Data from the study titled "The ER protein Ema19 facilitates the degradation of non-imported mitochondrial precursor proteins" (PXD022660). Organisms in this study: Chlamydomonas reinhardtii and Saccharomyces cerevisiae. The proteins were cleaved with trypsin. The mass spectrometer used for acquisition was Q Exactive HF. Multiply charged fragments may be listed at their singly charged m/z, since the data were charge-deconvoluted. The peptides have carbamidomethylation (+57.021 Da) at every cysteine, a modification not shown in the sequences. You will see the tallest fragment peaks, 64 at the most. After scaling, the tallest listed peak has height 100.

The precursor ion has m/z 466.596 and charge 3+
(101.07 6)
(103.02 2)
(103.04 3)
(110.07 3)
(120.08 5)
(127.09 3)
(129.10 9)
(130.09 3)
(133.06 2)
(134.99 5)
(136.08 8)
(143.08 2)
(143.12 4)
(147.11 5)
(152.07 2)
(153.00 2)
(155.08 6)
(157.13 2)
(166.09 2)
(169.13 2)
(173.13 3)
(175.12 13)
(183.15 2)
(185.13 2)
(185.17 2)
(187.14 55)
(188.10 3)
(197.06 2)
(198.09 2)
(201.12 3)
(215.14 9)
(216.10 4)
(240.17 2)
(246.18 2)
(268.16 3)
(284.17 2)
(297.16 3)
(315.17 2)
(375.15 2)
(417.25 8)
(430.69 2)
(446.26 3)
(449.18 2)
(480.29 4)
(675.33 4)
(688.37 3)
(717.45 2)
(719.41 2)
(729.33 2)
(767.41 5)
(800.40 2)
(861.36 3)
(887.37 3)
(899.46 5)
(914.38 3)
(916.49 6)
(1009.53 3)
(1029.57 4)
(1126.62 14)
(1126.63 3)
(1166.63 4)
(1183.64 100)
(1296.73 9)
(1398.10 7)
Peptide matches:
1. TLGPIVERDLER - very high, 99%
Explained intensity: 62% | Cleavages seen: 8 of 11 | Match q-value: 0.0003 | Protein match: Serine/arginine (SR)-type shuttling mRNA binding protein GBP2 (GBP2, P25555) | Residues the ladder does not order: V6-E7, R8-D9, L10-E11
Annotation:
| m/z | ion |
|---|---|
| 175.12 | y1 |
| 417.25 | y3 |
| 688.37 | y5 |
| 916.49 | y7 |
| 1029.57 | y8 |
| 1126.62 | y9 |
| 1183.64 | y10 |
| 1296.73 | y11 |
| 215.14 | b2 |
| 800.40 | y6-NH3 |
| 899.46 | y7-NH3 |
| 1166.63 | y10-NH3 |
| 187.14 | a2 |
| 127.09 | int GP-CO |
| 155.08 | int GP |
| 268.16 | int LGP |